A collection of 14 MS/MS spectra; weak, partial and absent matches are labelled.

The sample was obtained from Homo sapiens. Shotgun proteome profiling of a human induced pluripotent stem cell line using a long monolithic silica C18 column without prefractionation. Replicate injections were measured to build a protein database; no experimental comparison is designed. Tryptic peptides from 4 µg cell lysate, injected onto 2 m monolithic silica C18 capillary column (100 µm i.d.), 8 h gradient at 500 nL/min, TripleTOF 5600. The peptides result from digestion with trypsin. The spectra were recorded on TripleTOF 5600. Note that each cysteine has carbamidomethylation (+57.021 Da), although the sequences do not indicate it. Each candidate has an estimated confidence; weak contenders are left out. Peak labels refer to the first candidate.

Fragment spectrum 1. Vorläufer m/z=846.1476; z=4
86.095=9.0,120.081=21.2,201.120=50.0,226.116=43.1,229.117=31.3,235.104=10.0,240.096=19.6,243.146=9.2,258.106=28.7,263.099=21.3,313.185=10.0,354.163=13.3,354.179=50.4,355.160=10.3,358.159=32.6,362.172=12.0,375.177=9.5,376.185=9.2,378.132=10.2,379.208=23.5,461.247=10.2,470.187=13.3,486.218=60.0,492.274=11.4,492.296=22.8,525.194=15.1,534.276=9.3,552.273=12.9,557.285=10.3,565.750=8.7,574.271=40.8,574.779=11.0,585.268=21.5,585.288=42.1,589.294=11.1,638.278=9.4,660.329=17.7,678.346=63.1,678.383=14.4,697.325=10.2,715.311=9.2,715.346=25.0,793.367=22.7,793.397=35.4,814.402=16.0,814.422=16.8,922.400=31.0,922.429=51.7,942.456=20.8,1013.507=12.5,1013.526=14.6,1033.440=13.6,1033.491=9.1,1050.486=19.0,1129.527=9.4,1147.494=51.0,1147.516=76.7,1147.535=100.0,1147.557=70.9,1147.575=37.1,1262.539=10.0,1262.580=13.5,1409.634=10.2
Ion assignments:
379.21 y3 +GFR
492.30 y4 +L
678.35 y6 +GE
793.40 y7 +D
922.43 y8 +E
1050.49 y9 +Q
1147.54 y10 +P
574.27 y10++
1262.58 y11 +D
1409.63 y12 +F
229.12 b2 +DI
358.16 b3 +E
486.22 b4 +Q
585.29 b5 +V
1033.44 y9-NH3
1129.53 y10-H2O
565.75 y10-NH3++
1033.49 y18-NH3++
793.37 b7-NH3
201.12 a2
240.10 int. EQ-H2O
258.11 int. EQ
313.19 int. QAL
354.18 int. PQQ
355.16 int. PQE
362.17 int. PTY
376.19 int. LFD
378.13 int. DFD
470.19 int. DPQE
525.19 int. FDFD
589.29 int. PTYVQ
86.10 immonium L/I
120.08 immonium F
Call: DIEQVPQQPTYVQALFDFDPQEDGELGFR - 0.90
Modifications: none

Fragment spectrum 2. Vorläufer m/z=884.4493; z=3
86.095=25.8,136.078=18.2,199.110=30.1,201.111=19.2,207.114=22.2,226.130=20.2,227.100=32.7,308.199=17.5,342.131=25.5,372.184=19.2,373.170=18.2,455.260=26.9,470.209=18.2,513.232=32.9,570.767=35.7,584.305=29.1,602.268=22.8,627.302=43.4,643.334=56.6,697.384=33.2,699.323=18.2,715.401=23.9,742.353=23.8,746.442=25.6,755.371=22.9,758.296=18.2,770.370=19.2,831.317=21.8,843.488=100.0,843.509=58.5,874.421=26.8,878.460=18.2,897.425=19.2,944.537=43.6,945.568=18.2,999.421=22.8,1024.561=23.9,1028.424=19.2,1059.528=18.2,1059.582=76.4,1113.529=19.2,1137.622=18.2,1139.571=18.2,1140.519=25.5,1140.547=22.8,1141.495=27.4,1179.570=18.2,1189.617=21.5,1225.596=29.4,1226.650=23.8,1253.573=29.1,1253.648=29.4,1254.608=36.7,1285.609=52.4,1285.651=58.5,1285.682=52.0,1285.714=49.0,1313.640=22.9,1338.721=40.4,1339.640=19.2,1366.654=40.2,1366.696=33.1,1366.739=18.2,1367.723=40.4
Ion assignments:
746.44 y6
843.49 y7 +P
944.54 y8 +T
1059.58 y9 +D
1285.68 y11 +PE
643.33 y11++
831.32 b8
1140.52 b11 +PVI
570.77 b11++
627.30 b12++ +L
1366.70 b13 +L
878.46 prec-H2O+++
455.26 int. PPFL
584.31 int. PPFLE
697.38 int. PPFLEL
86.10 immonium L/I
Call: GGDGPMCRPVILLPEDTPPFLELK - 0.90
Modifications: only the fixed ones

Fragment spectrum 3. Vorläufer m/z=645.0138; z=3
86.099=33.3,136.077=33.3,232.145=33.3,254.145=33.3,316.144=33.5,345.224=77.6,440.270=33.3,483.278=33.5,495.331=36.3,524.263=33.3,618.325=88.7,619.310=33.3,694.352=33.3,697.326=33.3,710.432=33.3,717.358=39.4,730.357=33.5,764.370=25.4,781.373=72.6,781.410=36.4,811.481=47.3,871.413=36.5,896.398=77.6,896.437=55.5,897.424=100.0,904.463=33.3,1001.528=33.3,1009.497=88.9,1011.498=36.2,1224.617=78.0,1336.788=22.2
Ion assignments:
345.22 y3 +IGR
618.33 y6 +ASD
781.37 y7 +Y
896.40 y8 +D
1009.50 y9 +I
710.43 b7
811.48 b8 +T
764.37 y7-NH3
717.36 y13-NH3++
86.10 immonium L/I
136.08 immonium Y
Call: LQAAVVQTLIDYASDIGR - 0.90
Modifications: none

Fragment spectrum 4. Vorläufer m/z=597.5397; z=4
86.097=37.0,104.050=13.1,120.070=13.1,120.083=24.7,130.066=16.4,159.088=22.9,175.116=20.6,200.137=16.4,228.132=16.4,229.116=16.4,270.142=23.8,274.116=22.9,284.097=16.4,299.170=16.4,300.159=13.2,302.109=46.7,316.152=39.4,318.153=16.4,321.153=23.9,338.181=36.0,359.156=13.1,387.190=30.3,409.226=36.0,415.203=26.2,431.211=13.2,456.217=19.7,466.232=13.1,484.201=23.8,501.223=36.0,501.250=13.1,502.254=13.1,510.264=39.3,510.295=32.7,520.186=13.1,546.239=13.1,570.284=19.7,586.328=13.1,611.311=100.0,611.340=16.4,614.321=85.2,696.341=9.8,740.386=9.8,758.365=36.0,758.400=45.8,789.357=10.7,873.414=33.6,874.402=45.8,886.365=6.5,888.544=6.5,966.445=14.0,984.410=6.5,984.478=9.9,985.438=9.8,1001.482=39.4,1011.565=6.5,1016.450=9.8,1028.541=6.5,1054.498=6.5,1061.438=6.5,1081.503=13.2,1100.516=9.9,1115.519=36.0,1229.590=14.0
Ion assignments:
175.12 y1 +R
338.18 y2 +Y
409.23 y3 +A
510.26 y4 +T
611.31 y5 +T
758.40 y6 +F
873.41 y7 +D
1001.48 y8 +Q
501.25 y8++
1115.52 y9 +N
316.15 b3 +SDI
387.19 b4 +A
501.22 b5 +N
614.32 b6 +I
321.15 y2-NH3
740.39 y6-H2O
484.20 b5-NH3
300.16 int. DIA
415.20 int. LDW
431.21 int. WML
546.24 int. LDWM
86.10 immonium L/I
120.08 immonium F
Call: SDIANILDWMLNQDFTTAYR - 0.99
Modifications: none

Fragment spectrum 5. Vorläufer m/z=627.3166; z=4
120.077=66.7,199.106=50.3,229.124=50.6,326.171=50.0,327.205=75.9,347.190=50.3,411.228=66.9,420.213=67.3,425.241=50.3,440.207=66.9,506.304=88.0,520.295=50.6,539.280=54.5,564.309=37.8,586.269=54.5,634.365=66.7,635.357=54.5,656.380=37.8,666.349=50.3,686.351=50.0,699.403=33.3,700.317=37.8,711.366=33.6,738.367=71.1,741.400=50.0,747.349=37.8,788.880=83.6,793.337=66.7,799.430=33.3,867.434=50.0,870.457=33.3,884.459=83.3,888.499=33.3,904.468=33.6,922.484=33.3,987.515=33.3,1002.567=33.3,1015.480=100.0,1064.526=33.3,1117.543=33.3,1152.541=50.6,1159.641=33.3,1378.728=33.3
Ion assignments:
666.35 y5
884.46 y7 +FA
1015.48 y8 +M
1152.54 y9 +H
788.88 y13++
327.21 b3 +NVI
867.43 y7-NH3
411.23 b4-NH3
539.28 b5-H2O
326.17 int. PEV
425.24 int. PEVV
Call: NVITEPIYPEVVHMFAVNMFR - 0.90
Modifications: none

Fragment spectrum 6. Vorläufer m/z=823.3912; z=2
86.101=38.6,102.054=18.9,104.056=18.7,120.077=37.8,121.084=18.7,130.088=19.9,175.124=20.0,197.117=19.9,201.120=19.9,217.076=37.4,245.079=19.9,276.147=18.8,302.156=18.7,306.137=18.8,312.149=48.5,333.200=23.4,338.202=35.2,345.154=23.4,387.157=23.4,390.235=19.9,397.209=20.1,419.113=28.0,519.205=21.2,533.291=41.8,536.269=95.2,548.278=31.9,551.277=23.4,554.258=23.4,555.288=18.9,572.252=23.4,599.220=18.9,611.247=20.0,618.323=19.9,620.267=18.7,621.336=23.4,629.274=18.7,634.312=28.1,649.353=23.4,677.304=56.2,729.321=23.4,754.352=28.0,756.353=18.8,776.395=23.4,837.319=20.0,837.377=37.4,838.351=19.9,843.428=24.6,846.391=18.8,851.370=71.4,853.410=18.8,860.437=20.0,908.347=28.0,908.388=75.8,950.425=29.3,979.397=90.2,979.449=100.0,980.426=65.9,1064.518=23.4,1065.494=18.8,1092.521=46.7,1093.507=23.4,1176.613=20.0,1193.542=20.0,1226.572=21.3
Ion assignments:
548.28 y4
908.39 y7 +ACE
979.45 y8 +A
1092.52 y9 +I
1193.54 y10 +T
338.20 b3 +[Gln->pyro-Glu]-QLL
536.27 b5-H2O
649.35 b6-H2O
102.05 immonium E
Call: [Gln->pyro-Glu]-QLLDTIAACEEMLR - 0.90
Modifications: cyclisation to pyroglutamate on the N-terminus

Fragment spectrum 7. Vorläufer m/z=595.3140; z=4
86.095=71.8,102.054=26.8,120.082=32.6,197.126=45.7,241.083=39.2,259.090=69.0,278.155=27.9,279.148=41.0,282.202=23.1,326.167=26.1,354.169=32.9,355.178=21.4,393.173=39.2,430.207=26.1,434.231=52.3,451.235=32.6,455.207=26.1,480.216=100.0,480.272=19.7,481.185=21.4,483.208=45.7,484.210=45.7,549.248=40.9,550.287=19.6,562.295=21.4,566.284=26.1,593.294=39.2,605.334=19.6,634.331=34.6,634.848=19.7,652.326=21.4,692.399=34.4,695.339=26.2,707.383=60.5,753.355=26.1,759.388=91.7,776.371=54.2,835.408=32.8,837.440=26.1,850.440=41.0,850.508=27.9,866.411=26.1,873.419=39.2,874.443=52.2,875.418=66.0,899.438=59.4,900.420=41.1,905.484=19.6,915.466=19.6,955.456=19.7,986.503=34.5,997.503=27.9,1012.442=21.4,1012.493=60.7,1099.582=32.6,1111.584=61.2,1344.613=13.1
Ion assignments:
434.23 y4
549.25 y5 +D
759.39 y7 +PL
873.42 y8 +N
986.50 y9 +I
1099.58 y10 +I
550.29 y10++
634.33 y12++ +PA
566.28 b5
899.44 b8 +FGE
1012.49 b9 +L
1111.58 b10 +V
695.34 b6-H2O
850.44 b16-NH3++
326.17 int. PLD
86.10 immonium L/I
102.05 immonium E
120.08 immonium F
Call: IDHLSFGELVPAIINPLDGTEK - 0.90
Modifications: none

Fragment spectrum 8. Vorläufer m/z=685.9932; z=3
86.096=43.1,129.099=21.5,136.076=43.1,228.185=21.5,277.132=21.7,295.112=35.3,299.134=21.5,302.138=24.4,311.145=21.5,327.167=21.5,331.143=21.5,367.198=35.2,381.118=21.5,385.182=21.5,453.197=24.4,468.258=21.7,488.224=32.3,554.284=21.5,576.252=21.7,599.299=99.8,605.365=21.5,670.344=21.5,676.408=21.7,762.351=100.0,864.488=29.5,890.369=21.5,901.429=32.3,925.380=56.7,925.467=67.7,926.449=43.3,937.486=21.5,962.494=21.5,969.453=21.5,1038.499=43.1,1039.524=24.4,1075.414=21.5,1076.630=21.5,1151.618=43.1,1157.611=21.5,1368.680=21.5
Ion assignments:
367.20 y3 +YGK
762.35 y6 +YMT
1038.50 y8 +LY
302.14 b3 +SDV
331.14 int. LGC
86.10 immonium L/I
136.08 immonium Y
Call: SDVWSLGCILYYMTYGK - 0.90
Modifications: only the fixed ones

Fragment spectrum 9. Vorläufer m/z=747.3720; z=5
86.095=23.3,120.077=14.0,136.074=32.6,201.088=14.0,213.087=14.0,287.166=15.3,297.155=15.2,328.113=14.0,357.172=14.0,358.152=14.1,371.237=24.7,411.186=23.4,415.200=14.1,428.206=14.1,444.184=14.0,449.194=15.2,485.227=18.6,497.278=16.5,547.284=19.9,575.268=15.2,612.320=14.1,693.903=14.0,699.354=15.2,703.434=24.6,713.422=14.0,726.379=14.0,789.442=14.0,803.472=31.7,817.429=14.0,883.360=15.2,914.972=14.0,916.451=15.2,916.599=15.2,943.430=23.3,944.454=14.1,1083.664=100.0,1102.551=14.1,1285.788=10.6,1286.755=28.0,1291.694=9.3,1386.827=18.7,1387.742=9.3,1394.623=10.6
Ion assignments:
371.24 y3 +PVR
703.43 y6 +FGK
1083.66 y10
1285.79 y12 +TT
1386.83 y13 +T
693.90 y13++
1102.55 y30+++
357.17 b3 +INE
428.21 b4 +A
411.19 b4-NH3
86.10 immonium L/I
136.07 immonium Y
Call: INEAFIEMATTEDAQAAVDYYTTTPALVFGKPVR - 0.60

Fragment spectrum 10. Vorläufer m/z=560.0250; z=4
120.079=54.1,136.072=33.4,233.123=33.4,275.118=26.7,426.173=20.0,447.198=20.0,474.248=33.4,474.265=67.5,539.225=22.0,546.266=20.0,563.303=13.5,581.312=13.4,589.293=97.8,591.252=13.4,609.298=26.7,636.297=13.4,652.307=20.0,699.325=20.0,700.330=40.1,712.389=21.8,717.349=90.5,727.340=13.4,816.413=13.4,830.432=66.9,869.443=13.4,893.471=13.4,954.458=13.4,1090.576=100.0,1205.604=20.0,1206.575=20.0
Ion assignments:
474.27 y4
589.29 y5 +D
717.35 y6 +Q
830.43 y7 +L
609.30 b6
869.44 b8 +IF
700.33 y6-NH3
120.08 immonium F
136.07 immonium Y
Call: AFGFSVIFYDPYLQDGIER - 0.90
Modifications: none

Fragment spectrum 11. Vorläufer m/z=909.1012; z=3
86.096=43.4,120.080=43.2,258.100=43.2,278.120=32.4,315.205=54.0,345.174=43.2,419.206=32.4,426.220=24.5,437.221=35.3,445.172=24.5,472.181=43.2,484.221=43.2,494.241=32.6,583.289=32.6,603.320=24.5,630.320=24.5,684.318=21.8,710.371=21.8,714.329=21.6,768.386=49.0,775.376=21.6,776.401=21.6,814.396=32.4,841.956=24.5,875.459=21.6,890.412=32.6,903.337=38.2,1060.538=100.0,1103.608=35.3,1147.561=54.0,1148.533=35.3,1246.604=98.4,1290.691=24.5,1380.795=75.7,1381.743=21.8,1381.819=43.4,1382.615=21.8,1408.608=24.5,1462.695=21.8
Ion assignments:
315.21 y3 +PAK
345.17 y7++
890.41 y9 +NS
1060.54 y11 +GL
1147.56 y12 +S
1246.60 y13 +V
1462.70 b15-NH3
86.10 immonium L/I
120.08 immonium F
Call: AEQDSTTVAAFASSLVSGLNSSASEPAK - 0.60

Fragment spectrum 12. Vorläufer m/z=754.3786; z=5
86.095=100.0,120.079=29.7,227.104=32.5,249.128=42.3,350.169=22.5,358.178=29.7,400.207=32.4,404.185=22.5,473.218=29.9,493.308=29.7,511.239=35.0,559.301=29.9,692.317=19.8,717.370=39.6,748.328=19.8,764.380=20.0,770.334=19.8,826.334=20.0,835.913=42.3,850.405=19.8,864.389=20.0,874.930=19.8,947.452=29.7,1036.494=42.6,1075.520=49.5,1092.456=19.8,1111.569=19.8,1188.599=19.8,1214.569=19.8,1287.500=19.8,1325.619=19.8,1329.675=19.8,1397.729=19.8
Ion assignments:
764.38 y6
1075.52 y9 +PDV
1188.60 y10 +L
1111.57 b10
473.22 int. VCVN
86.10 immonium L/I
120.08 immonium F
Call: VLVQTLCEPASIGFNIGDVQVMAHLPDVCVNLMK - 0.60

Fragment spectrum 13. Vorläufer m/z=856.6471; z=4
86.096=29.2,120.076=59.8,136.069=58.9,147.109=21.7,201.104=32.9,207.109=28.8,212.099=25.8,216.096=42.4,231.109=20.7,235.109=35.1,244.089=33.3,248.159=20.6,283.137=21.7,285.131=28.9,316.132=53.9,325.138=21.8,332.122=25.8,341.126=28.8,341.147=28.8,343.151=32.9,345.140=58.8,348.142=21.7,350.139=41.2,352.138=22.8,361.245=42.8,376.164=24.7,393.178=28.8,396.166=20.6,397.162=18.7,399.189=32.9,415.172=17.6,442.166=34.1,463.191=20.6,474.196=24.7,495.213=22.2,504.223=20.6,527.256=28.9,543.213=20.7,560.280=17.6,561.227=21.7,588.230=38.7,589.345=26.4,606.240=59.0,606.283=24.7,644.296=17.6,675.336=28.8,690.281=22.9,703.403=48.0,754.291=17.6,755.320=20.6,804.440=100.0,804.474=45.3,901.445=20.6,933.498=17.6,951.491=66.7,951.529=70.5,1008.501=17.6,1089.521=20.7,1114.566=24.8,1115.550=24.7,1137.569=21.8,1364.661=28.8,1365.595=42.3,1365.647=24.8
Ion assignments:
248.16 y2 +TK
361.25 y3 +L
589.35 y5 +EV
703.40 y6 +N
804.44 y7 +T
951.53 y8 +F
1114.57 y9 +Y
235.11 b2 +FS
350.14 b3 +D
606.24 b6 +AGQ
933.50 y8-H2O
332.12 b3-H2O
588.23 b6-H2O
316.13 int. PMS
341.15 int. EPN
345.14 int. TNE
527.26 int. LEFH
86.10 immonium L/I
Call: FSDAGQPMSFVLEFHFEPNEYFTNEVLTK - 0.90
Modifications: none

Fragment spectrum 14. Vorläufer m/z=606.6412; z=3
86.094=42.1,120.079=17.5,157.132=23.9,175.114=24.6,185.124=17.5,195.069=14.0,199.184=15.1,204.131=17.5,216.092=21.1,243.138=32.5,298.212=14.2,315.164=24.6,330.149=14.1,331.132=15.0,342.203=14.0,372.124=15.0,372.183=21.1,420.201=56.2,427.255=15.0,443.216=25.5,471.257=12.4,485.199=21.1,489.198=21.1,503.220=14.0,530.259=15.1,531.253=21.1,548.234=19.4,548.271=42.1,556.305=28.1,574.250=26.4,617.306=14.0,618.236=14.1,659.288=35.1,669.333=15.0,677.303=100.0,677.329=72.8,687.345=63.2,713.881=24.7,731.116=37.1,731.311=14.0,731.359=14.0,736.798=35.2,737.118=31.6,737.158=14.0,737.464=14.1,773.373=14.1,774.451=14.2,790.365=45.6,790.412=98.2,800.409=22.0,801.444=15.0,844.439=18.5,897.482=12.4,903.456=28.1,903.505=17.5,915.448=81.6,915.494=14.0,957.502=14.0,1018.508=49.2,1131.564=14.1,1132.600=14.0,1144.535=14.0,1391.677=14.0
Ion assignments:
204.13 y2 +GK
420.20 y4 +SE
548.27 y5 +Q
677.30 y6 +E
1018.51 y9 +DLL
1391.68 y12 +EML
298.21 b3 +AII
427.26 b4 +E
556.31 b5 +E
687.35 b6 +M
800.41 b7 +L
915.45 b8 +D
315.16 y3-H2O
530.26 y5-H2O
659.29 y6-H2O
330.15 y6-H2O++
773.37 y7-NH3
669.33 b6-H2O
157.13 a2
342.20 int. LDL
489.20 int. EMLD
503.22 int. IEEM
86.09 immonium L/I
Call: AIIEEMLDLLEQSEGK - 0.99
Modifications: none